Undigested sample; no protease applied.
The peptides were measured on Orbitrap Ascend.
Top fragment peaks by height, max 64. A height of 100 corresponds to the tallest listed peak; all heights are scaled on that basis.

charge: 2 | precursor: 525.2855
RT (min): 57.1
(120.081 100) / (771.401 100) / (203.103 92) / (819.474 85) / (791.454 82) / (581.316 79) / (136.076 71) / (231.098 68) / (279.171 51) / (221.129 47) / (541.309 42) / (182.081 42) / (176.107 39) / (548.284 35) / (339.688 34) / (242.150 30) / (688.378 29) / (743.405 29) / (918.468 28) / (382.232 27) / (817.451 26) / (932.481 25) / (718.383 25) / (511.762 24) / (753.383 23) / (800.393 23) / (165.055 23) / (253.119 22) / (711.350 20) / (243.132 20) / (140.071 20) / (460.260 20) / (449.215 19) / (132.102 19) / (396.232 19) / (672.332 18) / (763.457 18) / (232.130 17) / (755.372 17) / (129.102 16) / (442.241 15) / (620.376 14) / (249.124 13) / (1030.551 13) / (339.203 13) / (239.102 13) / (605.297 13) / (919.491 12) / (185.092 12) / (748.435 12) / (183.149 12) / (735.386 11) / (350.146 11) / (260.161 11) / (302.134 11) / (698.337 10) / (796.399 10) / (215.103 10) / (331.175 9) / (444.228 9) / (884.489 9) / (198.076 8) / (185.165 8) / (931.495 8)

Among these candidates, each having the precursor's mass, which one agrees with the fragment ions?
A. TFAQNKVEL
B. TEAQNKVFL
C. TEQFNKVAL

Answer: B
Matched b and y ions per candidate: 3 for A, 10 for B and 4 for C.

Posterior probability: 99%
Peak annotations:
* 120.081 = imm. F
* 132.102 = y1
* 203.103 = a2
* 231.098 = b2
* 279.171 = y2
* 302.134 = b3
* 442.241 = AQNK internal
* 620.376 = y5
* 672.332 = b6
* 743.405 = a7
* 748.435 = y6
* 753.383 = b7-H2O
* 771.401 = b7
* 819.474 = y7
* 918.468 = b8
* 931.495 = y8-NH3